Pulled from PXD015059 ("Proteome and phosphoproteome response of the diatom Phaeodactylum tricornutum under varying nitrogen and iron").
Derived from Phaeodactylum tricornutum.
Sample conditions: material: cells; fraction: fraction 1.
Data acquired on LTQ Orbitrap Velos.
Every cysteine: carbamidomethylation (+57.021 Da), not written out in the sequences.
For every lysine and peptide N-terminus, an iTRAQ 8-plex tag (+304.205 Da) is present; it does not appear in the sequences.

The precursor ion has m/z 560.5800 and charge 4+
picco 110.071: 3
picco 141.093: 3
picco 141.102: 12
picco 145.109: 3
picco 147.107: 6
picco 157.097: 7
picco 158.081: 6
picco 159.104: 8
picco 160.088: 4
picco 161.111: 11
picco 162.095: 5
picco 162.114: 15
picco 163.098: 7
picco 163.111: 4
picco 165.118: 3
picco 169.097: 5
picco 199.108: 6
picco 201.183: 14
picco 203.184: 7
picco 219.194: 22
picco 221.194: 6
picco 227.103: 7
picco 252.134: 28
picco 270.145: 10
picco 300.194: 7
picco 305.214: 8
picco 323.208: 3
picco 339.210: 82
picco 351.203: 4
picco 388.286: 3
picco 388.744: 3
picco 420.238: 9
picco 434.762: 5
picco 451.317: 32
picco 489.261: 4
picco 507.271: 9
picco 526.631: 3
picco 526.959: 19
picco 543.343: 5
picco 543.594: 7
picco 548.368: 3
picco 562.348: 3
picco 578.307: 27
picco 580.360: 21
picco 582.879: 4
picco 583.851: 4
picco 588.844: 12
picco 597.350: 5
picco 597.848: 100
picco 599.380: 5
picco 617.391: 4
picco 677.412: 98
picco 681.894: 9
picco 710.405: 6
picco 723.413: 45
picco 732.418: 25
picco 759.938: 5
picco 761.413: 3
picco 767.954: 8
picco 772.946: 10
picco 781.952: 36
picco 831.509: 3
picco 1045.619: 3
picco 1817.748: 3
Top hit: DSAPSKPATVPEK
Match confidence: 99%
Modified residues: only the fixed ones
Chemical formula: C78[13C]21H167N24[15N]3O30
Theoretical neutral mass: 2238.2988 Da
Precursor mass error: -3.5 ppm
Cleavages seen: 9 of 12
Measured neutral mass: 2238.291 Da
Stretches of unproven order: P4-K6, P7-A8
Assigned peaks:
451.317	y(1)
580.360	y(2)
677.412	y(3)
339.210	y(3)++
388.744	y(4)++
1045.619	y(7)
831.509	y(10)++
420.238	b(1)
507.271	b(2)
578.307	b(3)
597.848	b(6)++
681.894	b(8)++
732.418	b(9)++
781.952	b(10)++
562.348	y(2)-H2O
489.261	b(2)-H2O
588.844	b(6)-H2O++
723.413	b(9)-H2O++
772.946	b(10)-H2O++
141.102	int(AP-CO)
169.097	int(AP)
199.108	int(PE-CO)
227.103	int(PE)
252.134	int(PAT-H2O)
270.145	int(PAT)
599.380	int(PSK-H2O)
617.391	int(PSK)
305.214	cleaved tag